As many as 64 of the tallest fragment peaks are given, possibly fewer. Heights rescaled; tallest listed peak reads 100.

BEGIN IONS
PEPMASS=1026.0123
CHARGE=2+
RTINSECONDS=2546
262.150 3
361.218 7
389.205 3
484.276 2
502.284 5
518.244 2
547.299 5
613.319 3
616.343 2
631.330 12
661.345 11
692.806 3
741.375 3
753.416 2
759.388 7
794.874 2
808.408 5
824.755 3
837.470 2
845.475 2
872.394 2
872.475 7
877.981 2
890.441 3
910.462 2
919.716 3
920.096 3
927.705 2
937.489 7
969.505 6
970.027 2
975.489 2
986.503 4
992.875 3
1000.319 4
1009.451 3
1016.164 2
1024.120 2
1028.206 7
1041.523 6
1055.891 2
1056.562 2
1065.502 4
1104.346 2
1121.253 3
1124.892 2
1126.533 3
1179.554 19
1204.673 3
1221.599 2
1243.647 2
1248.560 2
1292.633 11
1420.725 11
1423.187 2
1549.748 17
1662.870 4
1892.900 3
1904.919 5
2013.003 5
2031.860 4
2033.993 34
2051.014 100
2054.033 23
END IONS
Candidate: TSSLLEQLNEQFNWVSR (confident)
PTMs: none
Chemical formula: C90H139N25O30
Monoisotopic mass: 2050.0120 Da
Error: -0.9 ppm
Cleavages seen: 12 of 16
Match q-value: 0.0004
Organism: Homo sapiens
Precursor neutral mass: 2050.010 Da
Peak identities: [(2051.01, "prec+"), (1179.55, "y9+"), (1549.75, "y12+"), (631.33, "b6+"), (1292.63, "y10+"), (661.35, "y5+"), (1420.73, "y11+"), (361.22, "y3+"), (872.48, "b8+"), (759.39, "b7+"), (969.51, "b9-NH3+"), (808.41, "y6+"), (547.30, "y4+"), (502.28, "b5+"), (986.50, "b9+"), (1065.50, "y8+"), (389.21, "b4+"), (741.38, "b7-H2O+"), (262.15, "y2+"), (613.32, "b6-H2O+"), (484.28, "b5-H2O+"), (975.49, "y16++")]

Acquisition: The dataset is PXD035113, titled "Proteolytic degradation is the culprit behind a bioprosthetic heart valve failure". The material is from Homo sapiens. Digestion of the proteins employed trypsin. The instrument in this experiment was maXis.